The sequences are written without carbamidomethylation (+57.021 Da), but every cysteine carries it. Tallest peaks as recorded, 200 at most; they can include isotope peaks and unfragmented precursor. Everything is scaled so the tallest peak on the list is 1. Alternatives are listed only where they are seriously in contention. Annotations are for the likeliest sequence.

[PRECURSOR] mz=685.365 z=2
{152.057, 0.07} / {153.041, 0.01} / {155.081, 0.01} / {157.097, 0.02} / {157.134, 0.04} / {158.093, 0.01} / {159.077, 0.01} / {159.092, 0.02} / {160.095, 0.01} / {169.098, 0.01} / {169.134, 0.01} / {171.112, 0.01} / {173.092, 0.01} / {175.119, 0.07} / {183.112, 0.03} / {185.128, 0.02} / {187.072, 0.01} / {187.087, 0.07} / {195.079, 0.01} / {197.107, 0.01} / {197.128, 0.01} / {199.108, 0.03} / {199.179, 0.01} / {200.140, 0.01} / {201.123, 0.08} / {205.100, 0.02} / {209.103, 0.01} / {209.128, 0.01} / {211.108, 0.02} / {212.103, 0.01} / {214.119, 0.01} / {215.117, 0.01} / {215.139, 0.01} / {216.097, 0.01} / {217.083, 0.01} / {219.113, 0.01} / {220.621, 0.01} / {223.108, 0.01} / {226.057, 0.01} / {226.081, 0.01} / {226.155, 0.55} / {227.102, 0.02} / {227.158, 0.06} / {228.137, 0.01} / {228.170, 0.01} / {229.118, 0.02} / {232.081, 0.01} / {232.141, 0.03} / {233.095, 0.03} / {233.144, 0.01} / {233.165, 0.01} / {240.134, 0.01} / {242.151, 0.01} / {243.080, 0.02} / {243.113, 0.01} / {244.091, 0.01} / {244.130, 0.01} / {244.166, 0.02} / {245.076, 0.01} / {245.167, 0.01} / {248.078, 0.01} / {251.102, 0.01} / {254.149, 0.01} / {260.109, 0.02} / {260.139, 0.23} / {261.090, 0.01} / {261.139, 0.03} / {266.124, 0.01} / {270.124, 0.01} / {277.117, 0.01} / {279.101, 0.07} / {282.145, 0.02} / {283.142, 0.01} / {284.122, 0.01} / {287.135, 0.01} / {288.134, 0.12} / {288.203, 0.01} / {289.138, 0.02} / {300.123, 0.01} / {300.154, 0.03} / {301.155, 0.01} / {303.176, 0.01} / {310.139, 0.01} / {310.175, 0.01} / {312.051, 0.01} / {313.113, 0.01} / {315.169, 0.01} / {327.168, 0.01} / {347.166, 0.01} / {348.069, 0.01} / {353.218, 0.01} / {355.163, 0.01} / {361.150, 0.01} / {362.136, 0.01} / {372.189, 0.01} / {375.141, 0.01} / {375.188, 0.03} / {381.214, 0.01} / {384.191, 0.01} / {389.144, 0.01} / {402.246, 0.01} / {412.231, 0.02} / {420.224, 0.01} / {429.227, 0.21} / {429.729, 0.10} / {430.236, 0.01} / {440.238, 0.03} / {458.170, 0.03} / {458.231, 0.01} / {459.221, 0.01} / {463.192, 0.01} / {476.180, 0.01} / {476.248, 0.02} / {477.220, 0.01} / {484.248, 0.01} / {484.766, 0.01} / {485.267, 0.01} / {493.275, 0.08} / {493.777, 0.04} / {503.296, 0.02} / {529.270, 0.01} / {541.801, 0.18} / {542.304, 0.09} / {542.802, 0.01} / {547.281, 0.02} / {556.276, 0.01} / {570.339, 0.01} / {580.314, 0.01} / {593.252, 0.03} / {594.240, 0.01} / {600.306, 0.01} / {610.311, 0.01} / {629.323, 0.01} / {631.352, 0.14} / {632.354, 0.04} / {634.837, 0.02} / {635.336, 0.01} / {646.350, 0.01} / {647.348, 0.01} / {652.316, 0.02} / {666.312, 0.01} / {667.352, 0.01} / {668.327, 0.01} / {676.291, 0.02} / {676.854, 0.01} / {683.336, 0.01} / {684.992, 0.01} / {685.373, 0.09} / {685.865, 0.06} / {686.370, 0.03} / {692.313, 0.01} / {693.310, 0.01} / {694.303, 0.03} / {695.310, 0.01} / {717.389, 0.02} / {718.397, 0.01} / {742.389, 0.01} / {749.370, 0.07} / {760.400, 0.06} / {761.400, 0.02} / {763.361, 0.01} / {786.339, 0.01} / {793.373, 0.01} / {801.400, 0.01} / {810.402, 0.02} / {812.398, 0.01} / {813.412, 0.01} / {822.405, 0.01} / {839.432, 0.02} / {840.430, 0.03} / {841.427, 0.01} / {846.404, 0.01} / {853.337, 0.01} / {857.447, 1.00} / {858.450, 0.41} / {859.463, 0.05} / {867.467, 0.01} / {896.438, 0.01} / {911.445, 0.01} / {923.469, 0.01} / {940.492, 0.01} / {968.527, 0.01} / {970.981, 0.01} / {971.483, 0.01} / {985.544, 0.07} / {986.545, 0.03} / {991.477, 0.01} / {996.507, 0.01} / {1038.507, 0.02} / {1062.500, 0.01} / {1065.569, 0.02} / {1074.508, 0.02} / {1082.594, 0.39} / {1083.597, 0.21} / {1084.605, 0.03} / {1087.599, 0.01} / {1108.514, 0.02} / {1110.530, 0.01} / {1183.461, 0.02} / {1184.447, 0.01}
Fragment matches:
internal-AT-H2O	155.08
y1-NH3	158.09
internal-EG-CO	159.08
Imm-W	159.09
Imm-W iso1	160.10
internal-AT	173.09
y1	175.12
internal-EG	187.07
internal-PE-CO	199.11
internal-TN	216.10
internal-PK	226.16
internal-PE	227.10
internal-PK iso1	227.16
a2	260.14
a2 iso1	261.14
b2-H2O	270.12
internal-PEG	284.12
internal-ATN	287.14
b2	288.13
y2	288.20
b2 iso1	289.14
internal-PEGA	355.16
y7-NH3²⁺	372.19
y3	402.25
internal-WPK	412.23
y8-H2O²⁺	420.22
y8²⁺	429.23
y8²⁺ iso1	429.73
y9-NH3²⁺	484.77
y9-NH3²⁺ iso1	485.27
y9²⁺	493.28
y9²⁺ iso1	493.78
y4	503.30
y10²⁺	541.80
y10²⁺ iso1	542.30
y10²⁺ iso2	542.80
y6	631.35
y6 iso1	632.35
y11²⁺	634.84
y11²⁺ iso1	635.34
p-NH3²⁺	676.85
y7-H2O	742.39
y7	760.40
y7 iso1	761.40
y8-H2O	839.43
y8	857.45
y8 iso1	858.45
y9	985.54
y9 iso1	986.55
y10-NH3	1065.57
y10	1082.59
y10 iso1	1083.60
y10 iso2	1084.61
Match: TWPKPEGATNLR, probability 99%
Molecular formula: C61H96N18O18
Bonds covered: 10 of 11
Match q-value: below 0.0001
Species: Ruegeria pomeroyi
Measured neutral mass: 1368.715 Da
Residues the ladder does not order: G7-A8

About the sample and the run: Species in the dataset: Alteromonas macleodii and Ruegeria pomeroyi DSS-3. The protease here was trypsin. Instrument | Orbitrap Fusion.